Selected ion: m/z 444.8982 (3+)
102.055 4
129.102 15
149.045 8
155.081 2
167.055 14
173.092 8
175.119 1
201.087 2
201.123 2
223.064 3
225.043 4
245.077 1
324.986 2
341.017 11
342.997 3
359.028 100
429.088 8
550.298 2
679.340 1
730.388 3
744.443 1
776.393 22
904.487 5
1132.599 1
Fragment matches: 175.119 y1 +R | 550.298 y4 +FS(+27.99)I | 679.340 y5 +E | 776.393 y6 +P | 904.487 y7 +K | 1132.599 y9 +DI | 201.087 b2 +AE | 173.092 a2 | 102.055 imm E
Peptide call: AEDIKPEFS(+27.99)IR (good, 85%)
Modified residues: formylation on S9
Theoretical neutral mass: 1331.6721 Da
Mass error: +0.5 ppm
Explained intensity: 21%
Bonds covered: 6 of 10
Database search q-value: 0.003
Protein match: YNCE-like beta-propeller domain-containing protein (NCAV_0415, A0A2K5APS5)
Species: Candidatus Nitrosocaldus
Neutral mass: 1331.673 Da

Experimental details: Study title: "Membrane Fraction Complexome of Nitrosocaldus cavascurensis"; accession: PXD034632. Derived from Candidatus Nitrosocaldus cavascurensis. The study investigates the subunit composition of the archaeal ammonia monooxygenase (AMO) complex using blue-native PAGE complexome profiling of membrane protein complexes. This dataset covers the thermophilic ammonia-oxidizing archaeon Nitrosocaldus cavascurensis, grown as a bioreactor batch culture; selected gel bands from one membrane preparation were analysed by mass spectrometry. Digestion of the proteins employed trypsin. MS used: Q Exactive HF. The software merged each recognised isotope cluster into one peak at charge 1.